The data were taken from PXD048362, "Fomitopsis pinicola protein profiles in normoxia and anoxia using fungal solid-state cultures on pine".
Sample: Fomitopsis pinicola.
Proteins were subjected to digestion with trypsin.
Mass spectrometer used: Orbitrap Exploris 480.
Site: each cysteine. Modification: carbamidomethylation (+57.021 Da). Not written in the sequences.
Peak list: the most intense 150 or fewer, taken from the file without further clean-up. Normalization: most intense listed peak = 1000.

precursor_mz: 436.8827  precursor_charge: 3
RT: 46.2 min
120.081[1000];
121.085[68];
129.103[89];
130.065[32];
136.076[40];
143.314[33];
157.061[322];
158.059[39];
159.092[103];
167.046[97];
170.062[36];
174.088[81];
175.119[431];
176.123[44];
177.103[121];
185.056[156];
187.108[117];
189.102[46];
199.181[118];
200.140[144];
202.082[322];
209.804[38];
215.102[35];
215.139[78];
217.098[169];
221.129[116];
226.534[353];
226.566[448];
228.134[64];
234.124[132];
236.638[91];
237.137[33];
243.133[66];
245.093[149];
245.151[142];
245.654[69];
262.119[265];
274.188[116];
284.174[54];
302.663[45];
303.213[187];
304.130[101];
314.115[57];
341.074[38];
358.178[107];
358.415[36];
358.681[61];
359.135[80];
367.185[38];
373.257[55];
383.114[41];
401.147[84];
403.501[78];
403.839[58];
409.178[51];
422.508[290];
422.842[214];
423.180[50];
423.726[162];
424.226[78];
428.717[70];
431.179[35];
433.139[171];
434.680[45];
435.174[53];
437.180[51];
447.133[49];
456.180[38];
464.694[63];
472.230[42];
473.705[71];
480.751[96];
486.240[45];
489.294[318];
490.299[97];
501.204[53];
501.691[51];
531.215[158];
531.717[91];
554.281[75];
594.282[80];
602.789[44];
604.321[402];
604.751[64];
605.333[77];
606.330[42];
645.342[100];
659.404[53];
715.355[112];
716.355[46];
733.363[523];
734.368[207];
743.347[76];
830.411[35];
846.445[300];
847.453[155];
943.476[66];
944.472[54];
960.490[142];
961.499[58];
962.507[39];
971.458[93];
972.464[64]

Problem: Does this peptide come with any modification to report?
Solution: None to report.

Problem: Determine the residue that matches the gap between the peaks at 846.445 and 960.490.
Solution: The residue matching the gap of 114.045 is asparagine (N), residue mass 114.043.

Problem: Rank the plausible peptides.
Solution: SNFNLEDWKR 99%

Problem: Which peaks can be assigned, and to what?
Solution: 175.119 [y1] | 303.213 [y2] | 489.294 [y3] | 245.151 [y3^2] | 604.321 [y4] | 302.663 [y4^2] | 733.363 [y5] | 367.185 [y5^2] | 846.445 [y6] | 423.726 [y6^2] | 960.490 [y7] | 480.751 [y7^2] | 554.281 [y8^2] | 202.082 [b2] | 236.638 [y3-NH3^2] | 715.355 [y5-H2O] | 358.178 [y5-H2O^2] | 602.789 [y9-NH3^2] | 185.056 [b2-NH3] | 174.088 [a2] | 200.140 [internal NL-CO] | 215.139 [internal LE-CO] | 228.134 [internal NL] | 234.124 [internal NF-CO] | 243.133 [internal LE] | 262.119 [internal NF] | 120.081 [imm F] | 159.092 [imm W] | 121.085 [imm F isotope] | 176.123 [y1 isotope] | 237.137 [y3-NH3^2 isotope] | 245.654 [y3^2 isotope] | 358.681 [y5-H2O^2 isotope] | 424.226 [y6^2 isotope] | 490.299 [y3 isotope] | 716.355 [y5-H2O isotope] | 734.368 [y5 isotope] | 847.453 [y6 isotope] | 961.499 [y7 isotope] | 962.507 [y7 2nd isotope]

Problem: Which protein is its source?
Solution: Elongation factor 1-gamma (DAEQUDRAFT_729928, A0A165NC49, Daedalea quercina), residues 274 to 283 (shared; other genes: 1).

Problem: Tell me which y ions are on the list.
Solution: y1, y2, y3, y4, y5, y6, y7 and y8.